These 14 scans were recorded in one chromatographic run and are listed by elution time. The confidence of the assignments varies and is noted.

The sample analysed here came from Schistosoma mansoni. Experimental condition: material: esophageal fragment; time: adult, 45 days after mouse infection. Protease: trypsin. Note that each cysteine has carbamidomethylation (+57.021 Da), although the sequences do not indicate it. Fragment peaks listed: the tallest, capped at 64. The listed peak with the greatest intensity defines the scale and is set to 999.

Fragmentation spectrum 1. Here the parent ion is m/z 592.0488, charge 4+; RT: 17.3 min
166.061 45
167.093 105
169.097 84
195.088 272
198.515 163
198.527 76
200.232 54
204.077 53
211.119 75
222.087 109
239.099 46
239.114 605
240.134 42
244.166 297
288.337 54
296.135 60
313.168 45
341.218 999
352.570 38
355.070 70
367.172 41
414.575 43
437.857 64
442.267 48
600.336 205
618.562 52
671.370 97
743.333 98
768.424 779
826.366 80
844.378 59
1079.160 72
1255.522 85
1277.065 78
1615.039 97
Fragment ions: 244.166 -> y2 | 341.218 -> y3 | 442.267 -> y4 | 600.336 -> y6 | 671.370 -> y7 | 768.424 -> y8 | 239.114 -> b2 | 296.135 -> b3 | 367.172 -> b4 | 743.333 -> b8 | 844.378 -> b9 | 826.366 -> b9-H2O | 211.119 -> a2 | 167.093 -> internal-HG-CO | 169.097 -> internal-PA | 195.088 -> internal-HG | 240.134 -> internal-PAA
Match: THGATSTSTHGATSTAKPAASTPPK 0.90

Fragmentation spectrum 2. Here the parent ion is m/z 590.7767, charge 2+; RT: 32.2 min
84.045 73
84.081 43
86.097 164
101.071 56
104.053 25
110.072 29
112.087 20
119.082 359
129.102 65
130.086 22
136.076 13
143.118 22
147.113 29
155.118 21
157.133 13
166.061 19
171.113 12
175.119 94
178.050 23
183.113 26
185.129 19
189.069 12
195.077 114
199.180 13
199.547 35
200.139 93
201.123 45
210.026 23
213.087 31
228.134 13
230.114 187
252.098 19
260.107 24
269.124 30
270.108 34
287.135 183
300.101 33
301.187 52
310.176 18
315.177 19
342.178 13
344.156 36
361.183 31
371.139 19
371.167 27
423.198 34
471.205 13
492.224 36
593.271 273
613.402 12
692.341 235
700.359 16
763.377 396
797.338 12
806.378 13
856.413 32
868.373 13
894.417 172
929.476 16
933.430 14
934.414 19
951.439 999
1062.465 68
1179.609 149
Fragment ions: 175.119 -> y1 | 361.183 -> y3 | 492.224 -> y4 | 593.271 -> y5 | 692.341 -> y6 | 763.377 -> y7 | 894.417 -> y8 | 951.439 -> y9 | 230.114 -> b2 | 287.135 -> b3 | 344.156 -> y3-NH3 | 933.430 -> y9-H2O | 934.414 -> y9-NH3 | 1062.465 -> y10-NH3 | 213.087 -> b2-NH3 | 269.124 -> b3-H2O | 270.108 -> b3-NH3 | 471.205 -> b5-H2O | 143.118 -> internal-AV-CO | 171.113 -> internal-AV | 183.113 -> internal-VT-H2O | 189.069 -> internal-GM | 201.123 -> internal-VT | 260.107 -> internal-GMA | 84.045 -> immonium E-H2O | 101.071 -> immonium Q | 104.053 -> immonium M | 112.087 -> immonium R-NH3
Match: TQGMAVTMGER 0.99

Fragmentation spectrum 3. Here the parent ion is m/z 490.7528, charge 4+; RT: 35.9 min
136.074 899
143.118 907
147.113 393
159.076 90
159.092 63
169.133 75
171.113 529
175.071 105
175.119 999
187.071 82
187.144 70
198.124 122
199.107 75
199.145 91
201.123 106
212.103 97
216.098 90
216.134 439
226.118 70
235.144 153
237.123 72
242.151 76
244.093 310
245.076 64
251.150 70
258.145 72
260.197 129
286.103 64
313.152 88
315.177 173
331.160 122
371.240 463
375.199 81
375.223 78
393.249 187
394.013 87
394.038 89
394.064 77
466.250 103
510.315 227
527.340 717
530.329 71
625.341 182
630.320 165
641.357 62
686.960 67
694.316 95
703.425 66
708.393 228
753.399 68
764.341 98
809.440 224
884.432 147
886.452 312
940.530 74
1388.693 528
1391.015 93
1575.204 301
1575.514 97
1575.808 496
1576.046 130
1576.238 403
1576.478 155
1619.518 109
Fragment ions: 175.119 -> y1 | 371.240 -> y3 | 527.340 -> y4 | 1388.693 -> y11 | 171.113 -> b2 | 242.151 -> b3 | 510.315 -> y4-NH3 | 625.341 -> y5-NH3 | 886.452 -> y7-NH3 | 884.432 -> b16-H2O 2+ | 143.118 -> a2 | 244.093 -> internal-GAD | 313.152 -> internal-DSK-H2O | 331.160 -> internal-DSK
Match: LGADSKDEQLNFDRPVR 0.90

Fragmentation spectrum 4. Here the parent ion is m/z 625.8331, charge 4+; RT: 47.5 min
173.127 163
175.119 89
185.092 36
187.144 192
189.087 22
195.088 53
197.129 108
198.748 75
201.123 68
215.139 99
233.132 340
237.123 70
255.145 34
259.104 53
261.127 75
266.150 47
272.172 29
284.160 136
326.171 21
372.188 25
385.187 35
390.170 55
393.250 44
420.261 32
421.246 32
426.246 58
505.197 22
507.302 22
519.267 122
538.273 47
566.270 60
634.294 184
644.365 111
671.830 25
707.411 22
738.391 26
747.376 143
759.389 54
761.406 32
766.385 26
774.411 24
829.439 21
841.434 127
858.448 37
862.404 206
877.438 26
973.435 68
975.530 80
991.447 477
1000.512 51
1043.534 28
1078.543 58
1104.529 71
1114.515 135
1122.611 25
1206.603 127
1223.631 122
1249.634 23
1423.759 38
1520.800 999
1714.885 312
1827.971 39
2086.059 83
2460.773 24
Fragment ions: 175.119 -> y1 | 272.172 -> y2 | 841.434 -> y8 | 1223.631 -> y11 | 1423.759 -> y13 | 1520.800 -> y14 | 829.439 -> y15 2+ | 1714.885 -> y16 | 1827.971 -> y17 | 2086.059 -> y20 | 1043.534 -> y20 2+ | 215.139 -> b2 | 255.145 -> y2-NH3 | 1206.603 -> y11-NH3 | 197.129 -> b2-H2O | 284.160 -> b3-H2O | 187.144 -> a2 | 173.127 -> internal-SL-CO | 185.092 -> internal-PS | 189.087 -> internal-TS | 195.088 -> internal-GH | 201.123 -> internal-SL | 259.104 -> internal-SGN | 372.188 -> internal-LSGN
Match: LTSLSGNLGHPSIPERPGNIGMPR 0.90
Likely interfering peptide: QPIVIGGSGSTYTYGYVDHGFRK, charge 4, m/z 626.32; its peaks: 507.302 -> y4 | 644.365 -> y5 | 759.389 -> y6 | 1078.543 -> y9

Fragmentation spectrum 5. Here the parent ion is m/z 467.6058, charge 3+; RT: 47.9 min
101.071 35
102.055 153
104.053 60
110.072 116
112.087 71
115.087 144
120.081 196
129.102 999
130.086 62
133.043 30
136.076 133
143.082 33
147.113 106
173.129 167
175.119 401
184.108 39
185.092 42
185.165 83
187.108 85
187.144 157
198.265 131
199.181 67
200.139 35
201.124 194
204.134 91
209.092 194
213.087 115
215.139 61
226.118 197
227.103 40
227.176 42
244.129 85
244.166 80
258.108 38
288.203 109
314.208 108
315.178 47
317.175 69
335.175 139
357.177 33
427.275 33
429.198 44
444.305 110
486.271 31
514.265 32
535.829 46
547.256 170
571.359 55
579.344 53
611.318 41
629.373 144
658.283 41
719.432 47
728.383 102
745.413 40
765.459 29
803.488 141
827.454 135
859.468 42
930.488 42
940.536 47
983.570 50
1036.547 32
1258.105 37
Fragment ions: 175.119 -> y1 | 444.305 -> y3 | 745.413 -> y5 | 535.829 -> y8 2+ | 579.344 -> y9 2+ | 244.129 -> b2 | 427.275 -> y3-NH3 | 728.383 -> y5-NH3 | 827.454 -> y6-NH3 | 940.536 -> y7-NH3 | 226.118 -> b2-H2O | 227.103 -> b2-NH3 | 112.087 -> immonium R-NH3
Match: DKSLIVWDLRR 0.95
Likely interfering peptide: AADVLATENINIR, charge 3, m/z 467.26; its peaks: 143.082 -> b2 | 258.108 -> b3 | 288.203 -> y2 | 357.177 -> b4 | 629.373 -> y5 | 859.468 -> y7

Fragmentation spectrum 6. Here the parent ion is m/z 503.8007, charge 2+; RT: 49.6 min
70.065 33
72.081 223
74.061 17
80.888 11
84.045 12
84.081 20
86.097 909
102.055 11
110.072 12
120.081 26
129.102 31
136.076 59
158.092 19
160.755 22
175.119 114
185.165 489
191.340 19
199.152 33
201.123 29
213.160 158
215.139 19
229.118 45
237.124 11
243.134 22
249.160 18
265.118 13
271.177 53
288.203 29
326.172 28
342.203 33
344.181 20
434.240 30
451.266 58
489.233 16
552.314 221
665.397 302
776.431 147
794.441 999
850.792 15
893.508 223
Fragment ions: 175.119 -> y1 | 288.203 -> y2 | 451.266 -> y3 | 552.314 -> y4 | 665.397 -> y5 | 794.441 -> y6 | 893.508 -> y7 | 213.160 -> b2 | 342.203 -> b3 | 158.092 -> y1-NH3 | 271.177 -> y2-NH3 | 434.240 -> y3-NH3 | 776.431 -> y6-H2O | 185.165 -> a2 | 201.123 -> internal-VE-CO | 215.139 -> internal-LT | 229.118 -> internal-VE | 237.124 -> internal-TY-CO | 243.134 -> internal-EL | 265.118 -> internal-TY | 326.172 -> internal-ELT-H2O | 344.181 -> internal-ELT | 72.081 -> immonium V | 74.061 -> immonium T | 84.045 -> immonium E-H2O | 86.097 -> immonium L/I | 102.055 -> immonium E | 136.076 -> immonium Y
Match: IVELTYLR 0.99

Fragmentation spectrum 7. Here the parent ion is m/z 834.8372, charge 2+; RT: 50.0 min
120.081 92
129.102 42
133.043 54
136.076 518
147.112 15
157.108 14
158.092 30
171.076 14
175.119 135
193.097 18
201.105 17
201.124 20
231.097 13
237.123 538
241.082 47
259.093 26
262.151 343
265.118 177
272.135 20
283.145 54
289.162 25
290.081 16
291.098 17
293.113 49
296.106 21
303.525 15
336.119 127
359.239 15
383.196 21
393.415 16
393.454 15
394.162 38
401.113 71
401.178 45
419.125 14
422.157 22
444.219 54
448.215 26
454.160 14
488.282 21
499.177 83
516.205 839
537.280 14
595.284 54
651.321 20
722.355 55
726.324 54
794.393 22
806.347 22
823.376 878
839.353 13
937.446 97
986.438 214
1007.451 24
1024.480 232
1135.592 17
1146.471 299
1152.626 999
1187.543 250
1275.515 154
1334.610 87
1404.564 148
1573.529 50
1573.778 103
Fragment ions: 175.119 -> y1 | 262.151 -> y2 | 448.215 -> y4 | 595.284 -> y5 | 726.324 -> y6 | 823.376 -> y7 | 986.438 -> y8 | 1146.471 -> y9 | 1275.515 -> y10 | 1404.564 -> y11 | 265.118 -> b2 | 394.162 -> b3 | 157.108 -> y1-H2O | 158.092 -> y1-NH3 | 806.347 -> y7-NH3 | 237.123 -> a2 | 231.097 -> internal-EE-CO | 241.082 -> internal-EE-H2O | 259.093 -> internal-EE | 290.081 -> internal-EC | 293.113 -> internal-YE | 401.113 -> internal-EEC-H2O | 419.125 -> internal-EEC | 422.157 -> internal-YEE | 120.081 -> immonium F | 133.043 -> immonium C(cam) | 136.076 -> immonium Y
Match: TYEECYPMFADSR 0.99
Likely interfering peptide: DGYFYSTNANTFNR, charge 2, m/z 835.37; its peaks: 289.162 -> y2 | 336.119 -> b3 | 537.280 -> y4 | 651.321 -> y5 | 722.355 -> y6 | 937.446 -> y8 | 1024.480 -> y9 | 1187.543 -> y10 | 1334.610 -> y11

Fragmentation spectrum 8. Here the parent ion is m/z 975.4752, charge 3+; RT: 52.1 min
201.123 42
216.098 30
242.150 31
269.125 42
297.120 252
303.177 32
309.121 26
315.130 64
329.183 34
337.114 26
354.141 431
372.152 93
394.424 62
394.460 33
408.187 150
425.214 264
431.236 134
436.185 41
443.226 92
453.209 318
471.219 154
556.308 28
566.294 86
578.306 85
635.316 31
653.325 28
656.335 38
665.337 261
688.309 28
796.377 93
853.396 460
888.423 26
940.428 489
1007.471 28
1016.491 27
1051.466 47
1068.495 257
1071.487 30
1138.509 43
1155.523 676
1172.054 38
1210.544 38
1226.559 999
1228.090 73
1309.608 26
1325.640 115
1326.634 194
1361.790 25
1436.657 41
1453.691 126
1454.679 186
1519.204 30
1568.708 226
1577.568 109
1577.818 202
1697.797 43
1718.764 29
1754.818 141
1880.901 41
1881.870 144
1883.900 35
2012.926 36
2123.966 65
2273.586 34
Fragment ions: 303.177 -> y2 | 431.236 -> y4 | 578.306 -> y5 | 665.337 -> y6 | 796.377 -> y7 | 853.396 -> y8 | 940.428 -> y9 | 1068.495 -> y10 | 1155.523 -> y11 | 1226.559 -> y12 | 1325.640 -> y13 | 1453.691 -> y14 | 1568.708 -> y15 | 1881.870 -> y19 | 2012.926 -> y20 | 315.130 -> b3 | 372.152 -> b4 | 471.219 -> b5 | 1051.466 -> y10-NH3 | 1436.657 -> y14-NH3 | 2123.966 -> y21-NH3 | 297.120 -> b3-H2O | 354.141 -> b4-H2O | 453.209 -> b5-H2O | 566.294 -> b6-H2O | 653.325 -> b7-H2O | 443.226 -> a5 | 201.123 -> internal-IS | 216.098 -> internal-SQ | 242.150 -> internal-LQ | 329.183 -> internal-SLQ
Match: EGQGVISLQMGAGKDQVASQSGMSFGAQR 0.99

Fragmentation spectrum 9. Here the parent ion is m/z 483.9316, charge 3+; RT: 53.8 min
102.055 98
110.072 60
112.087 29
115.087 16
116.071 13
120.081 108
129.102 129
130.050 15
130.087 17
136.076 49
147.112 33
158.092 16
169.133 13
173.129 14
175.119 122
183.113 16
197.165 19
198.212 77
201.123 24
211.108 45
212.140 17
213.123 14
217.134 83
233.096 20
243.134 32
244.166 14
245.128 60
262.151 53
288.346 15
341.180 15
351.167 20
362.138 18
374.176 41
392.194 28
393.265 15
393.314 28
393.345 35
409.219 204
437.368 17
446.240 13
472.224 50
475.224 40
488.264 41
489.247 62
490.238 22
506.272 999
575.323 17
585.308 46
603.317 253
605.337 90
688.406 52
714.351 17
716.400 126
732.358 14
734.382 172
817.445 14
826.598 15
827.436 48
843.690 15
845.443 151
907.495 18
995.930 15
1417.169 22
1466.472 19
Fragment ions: 175.119 -> y1 | 262.151 -> y2 | 409.219 -> y3 | 506.272 -> y4 | 605.337 -> y5 | 734.382 -> y6 | 490.238 -> b4 | 603.317 -> b5 | 716.400 -> b6 | 845.443 -> b7 | 158.092 -> y1-NH3 | 392.194 -> y3-NH3 | 488.264 -> y4-H2O | 489.247 -> y4-NH3 | 212.140 -> b2-H2O | 213.123 -> b2-NH3 | 472.224 -> b4-H2O | 585.308 -> b5-H2O | 827.436 -> b7-H2O | 575.323 -> a5 | 688.406 -> a6 | 817.445 -> a7 | 217.134 -> internal-PF-CO | 233.096 -> internal-TM | 243.134 -> internal-EL | 245.128 -> internal-PF | 362.138 -> internal-TME | 374.176 -> internal-MEL | 475.224 -> internal-TMEL | 102.055 -> immonium E | 112.087 -> immonium R-NH3 | 120.081 -> immonium F
Match: KTMELIEVPFSR 0.99

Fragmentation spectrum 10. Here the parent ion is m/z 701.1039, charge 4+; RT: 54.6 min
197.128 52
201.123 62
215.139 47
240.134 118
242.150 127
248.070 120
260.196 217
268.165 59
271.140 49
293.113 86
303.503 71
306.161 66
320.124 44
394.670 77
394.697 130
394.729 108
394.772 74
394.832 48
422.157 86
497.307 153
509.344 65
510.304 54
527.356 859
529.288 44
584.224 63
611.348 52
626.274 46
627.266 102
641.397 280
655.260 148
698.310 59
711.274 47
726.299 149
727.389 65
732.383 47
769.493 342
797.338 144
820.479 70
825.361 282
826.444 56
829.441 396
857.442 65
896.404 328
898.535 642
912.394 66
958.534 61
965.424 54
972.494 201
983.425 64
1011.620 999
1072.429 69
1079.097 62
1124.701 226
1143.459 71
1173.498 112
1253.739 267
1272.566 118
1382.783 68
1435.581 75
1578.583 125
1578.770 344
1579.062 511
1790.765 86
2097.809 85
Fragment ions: 260.196 -> y2 | 527.356 -> y5 | 641.397 -> y6 | 769.493 -> y7 | 898.535 -> y8 | 1011.620 -> y9 | 1124.701 -> y10 | 1253.739 -> y11 | 1382.783 -> y12 | 1790.765 -> b16 | 497.307 -> y9-H2O 2+ | 242.150 -> internal-AAV | 248.070 -> internal-CS | 268.165 -> internal-PGI | 271.140 -> internal-AAQ | 293.113 -> internal-YE | 422.157 -> internal-YEE
Match: IAAQCSHAAVSCYEEIIEKNPGILK 0.90

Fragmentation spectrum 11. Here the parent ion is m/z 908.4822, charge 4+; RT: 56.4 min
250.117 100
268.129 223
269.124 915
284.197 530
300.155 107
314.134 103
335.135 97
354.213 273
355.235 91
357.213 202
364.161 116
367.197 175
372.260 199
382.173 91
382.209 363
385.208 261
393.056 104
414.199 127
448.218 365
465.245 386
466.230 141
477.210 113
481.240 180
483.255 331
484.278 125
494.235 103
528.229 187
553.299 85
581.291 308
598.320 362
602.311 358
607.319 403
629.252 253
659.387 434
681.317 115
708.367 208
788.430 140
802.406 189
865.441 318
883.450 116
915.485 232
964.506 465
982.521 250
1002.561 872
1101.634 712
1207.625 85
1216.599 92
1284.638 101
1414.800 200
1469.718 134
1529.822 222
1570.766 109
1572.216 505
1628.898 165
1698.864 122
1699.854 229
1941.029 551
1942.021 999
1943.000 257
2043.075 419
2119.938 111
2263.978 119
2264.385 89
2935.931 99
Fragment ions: 372.260 -> y3 | 659.387 -> y5 | 788.430 -> y6 | 1002.561 -> y8 | 1101.634 -> y9 | 1414.800 -> y12 | 1529.822 -> y13 | 1628.898 -> y14 | 1942.021 -> y17 | 2043.075 -> y18 | 284.197 -> b3 | 355.235 -> b4 | 484.278 -> b5 | 598.320 -> b6 | 883.450 -> b9 | 982.521 -> b10 | 1207.625 -> b13 | 581.291 -> b6-NH3 | 865.441 -> b9-H2O | 964.506 -> b10-H2O | 269.124 -> internal-PGN | 300.155 -> internal-VAE | 314.134 -> internal-PTD | 382.209 -> internal-PGNL | 385.208 -> internal-PSTV | 414.199 -> internal-VAEN | 483.255 -> internal-PGNLT | 494.235 -> internal-PGAPGN | 528.229 -> internal-PTDVD
Match: AIVAENPSTVPGAPGNLTPTDVDANKVTLEWTKPK 0.99

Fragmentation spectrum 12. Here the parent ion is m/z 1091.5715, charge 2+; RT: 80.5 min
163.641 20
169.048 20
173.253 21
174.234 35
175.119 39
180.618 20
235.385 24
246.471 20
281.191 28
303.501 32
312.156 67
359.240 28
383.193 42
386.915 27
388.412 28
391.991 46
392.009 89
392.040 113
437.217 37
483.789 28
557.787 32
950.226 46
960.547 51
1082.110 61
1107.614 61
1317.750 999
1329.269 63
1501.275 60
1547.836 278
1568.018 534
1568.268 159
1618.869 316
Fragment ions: 175.119 -> y1 | 359.240 -> y3 | 960.547 -> y9 | 1107.614 -> y10 | 1317.750 -> y12 | 1547.836 -> y14 | 1618.869 -> y15 | 312.156 -> b3-H2O | 383.193 -> b4-H2O
Match: ESLAYATEPLFTSLNSVLAR 0.90

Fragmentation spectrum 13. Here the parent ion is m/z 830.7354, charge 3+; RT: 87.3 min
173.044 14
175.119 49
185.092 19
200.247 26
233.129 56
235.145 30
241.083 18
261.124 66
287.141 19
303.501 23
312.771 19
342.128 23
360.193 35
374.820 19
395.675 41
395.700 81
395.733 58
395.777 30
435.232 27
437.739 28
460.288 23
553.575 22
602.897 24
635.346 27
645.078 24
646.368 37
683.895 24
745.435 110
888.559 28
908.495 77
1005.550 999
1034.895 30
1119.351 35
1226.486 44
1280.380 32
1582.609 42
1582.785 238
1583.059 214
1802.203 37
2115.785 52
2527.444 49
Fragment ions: 175.119 -> y1 | 460.288 -> y4 | 646.368 -> y5 | 745.435 -> y6 | 908.495 -> y7 | 1005.550 -> y8 | 235.145 -> a2 | 185.092 -> internal-SP | 233.129 -> internal-PY-CO | 261.124 -> internal-PY | 342.128 -> internal-PDE | 360.193 -> internal-PYV
Match: YVEEESPDEFFIPYVWSVVR 0.90

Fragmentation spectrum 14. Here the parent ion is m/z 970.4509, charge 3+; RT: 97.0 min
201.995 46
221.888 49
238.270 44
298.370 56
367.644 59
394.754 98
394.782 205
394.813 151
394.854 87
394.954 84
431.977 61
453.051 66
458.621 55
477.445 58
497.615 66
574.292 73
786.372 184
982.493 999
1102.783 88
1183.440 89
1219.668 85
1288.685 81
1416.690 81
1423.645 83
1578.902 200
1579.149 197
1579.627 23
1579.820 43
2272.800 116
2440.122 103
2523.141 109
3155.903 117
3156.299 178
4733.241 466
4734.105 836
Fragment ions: 574.292 -> y5 | 786.372 -> y7 | 982.493 -> y9 | 1423.645 -> b13
Match: DGFLSLMGEDLNMFEDIPVPDNEVGR 0.60